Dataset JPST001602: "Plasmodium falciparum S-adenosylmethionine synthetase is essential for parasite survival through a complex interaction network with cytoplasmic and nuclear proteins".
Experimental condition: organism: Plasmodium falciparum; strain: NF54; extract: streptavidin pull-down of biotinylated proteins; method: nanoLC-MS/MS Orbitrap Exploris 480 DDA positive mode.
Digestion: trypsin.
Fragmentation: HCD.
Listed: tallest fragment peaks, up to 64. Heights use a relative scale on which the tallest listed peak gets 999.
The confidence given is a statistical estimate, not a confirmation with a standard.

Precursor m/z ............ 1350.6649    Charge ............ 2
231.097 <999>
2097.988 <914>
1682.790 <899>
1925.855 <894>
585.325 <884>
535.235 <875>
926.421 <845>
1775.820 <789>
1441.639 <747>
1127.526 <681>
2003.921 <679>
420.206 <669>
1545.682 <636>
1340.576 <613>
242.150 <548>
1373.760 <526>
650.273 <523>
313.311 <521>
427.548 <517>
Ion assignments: {"y4": 420.206, "y5": 535.235, "y6": 650.273, "y8": 926.421, "b2": 231.097, "b5": 585.325, "y19-18": 2097.988, "internal LQ": 242.150}
Peptide: TELQLIDITEDGFVSLLYDN[Deamidated]GDTK
How sure: 0.90
Modified residues: deamidation on N20 | Error: +3.2 ppm | Bonds covered: 6 of 23 | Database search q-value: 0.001 | Precursor neutral mass: 2699.315 Da | Order not shown by the fragments: T1-E2, L3-L5, I6-L16, L17-Y18, G21-K24